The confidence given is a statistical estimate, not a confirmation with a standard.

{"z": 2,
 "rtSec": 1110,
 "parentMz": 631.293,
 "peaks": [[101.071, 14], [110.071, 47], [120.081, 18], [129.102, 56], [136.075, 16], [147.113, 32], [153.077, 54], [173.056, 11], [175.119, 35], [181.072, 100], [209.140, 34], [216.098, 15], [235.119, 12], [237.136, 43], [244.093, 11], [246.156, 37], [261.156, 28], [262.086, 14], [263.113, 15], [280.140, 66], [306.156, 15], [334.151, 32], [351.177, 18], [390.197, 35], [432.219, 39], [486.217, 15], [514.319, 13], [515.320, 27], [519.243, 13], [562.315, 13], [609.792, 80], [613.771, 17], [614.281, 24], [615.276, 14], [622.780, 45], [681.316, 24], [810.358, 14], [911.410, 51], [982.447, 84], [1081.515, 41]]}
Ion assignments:
* 147.113 = y1 +K
* 261.156 = y2 +N
* 390.197 = y3 +E
* 681.316 = y5 +YQ
* 810.358 = y6 +E
* 911.410 = y7 +T
* 982.447 = y8 +A
* 1081.515 = y9 +V
* 181.072 = b1 +[Carbamyl]-H
* 280.140 = b2 +V
* 351.177 = b3 +A
* 129.102 = y1-H2O
* 153.077 = a1
* 622.780 = p-NH3^2+
* 216.098 = int. EN-CO
* 244.093 = int. EN
* 101.071 = Imm-Q
* 110.071 = Imm-H
* 136.075 = Imm-Y
Candidate sequences:
1. [Carbamyl]-HVATEYQENK, probability 99%
Calculated monoisotopic mass: 1260.5735 Da | Backbone bonds with an ion: 8 of 9 | Protein match: Chromosome-associated kinesin KIF4A (KIF4A, O95239) | Position in protein: 1195-1204 | Protein's organism: Homo sapiens | Residues the ladder does not order: Y6-Q7

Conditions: Source species: Homo sapiens. Recorded for this sample: strain: U2OS; treatment: untreated; time: 0 h; extract: His10-SUMO-2 conjugate purification (denaturing). The protein sample was treated with trypsin for digestion. Fragmentation mode: HCD.